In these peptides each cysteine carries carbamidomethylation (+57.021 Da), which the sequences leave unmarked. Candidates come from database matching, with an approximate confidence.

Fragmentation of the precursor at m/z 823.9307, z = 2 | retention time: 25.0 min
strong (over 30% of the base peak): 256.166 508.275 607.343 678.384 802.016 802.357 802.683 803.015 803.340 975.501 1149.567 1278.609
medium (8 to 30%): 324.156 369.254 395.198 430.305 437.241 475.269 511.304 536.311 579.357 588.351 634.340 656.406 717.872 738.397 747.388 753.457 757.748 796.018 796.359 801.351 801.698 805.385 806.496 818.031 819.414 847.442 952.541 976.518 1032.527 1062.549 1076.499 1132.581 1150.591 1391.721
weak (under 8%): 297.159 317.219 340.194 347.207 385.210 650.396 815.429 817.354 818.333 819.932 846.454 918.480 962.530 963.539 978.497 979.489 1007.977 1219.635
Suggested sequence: AALLESSGACVLQTAR (prob. 0.99)
Modifications: only the fixed ones; Chemical formula: C68H119N21O24S; Theoretical neutral mass: 1645.8458 Da; Mass error: +0.7 ppm; Share of listed intensity explained: 24%; Bond coverage: 10 of 15; Taxon: Myxococcus xanthus; Measured neutral mass: 1645.847 Da; Residues the ladder does not order: A1-L3, C10-V11, T14-R16
Assignments: 256.166 [b3], 347.207 [y3], 369.254 [b4], 475.269 [y4], 588.351 [y5], 815.429 [p-NH3 2+], 847.442 [y7], 918.480 [y8], 975.501 [y9], 1062.549 [y10], 1149.567 [y11], 1278.609 [y12], 1391.721 [y13]

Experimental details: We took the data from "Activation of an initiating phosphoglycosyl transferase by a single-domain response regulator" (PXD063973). Organism(s): Myxococcus xanthus DK 1622. Sample conditions: strain: DK1622 background; material: cells. Proteolysis: trypsin. Mass spectrometer Orbitrap Exploris 480, fragmentation HCD.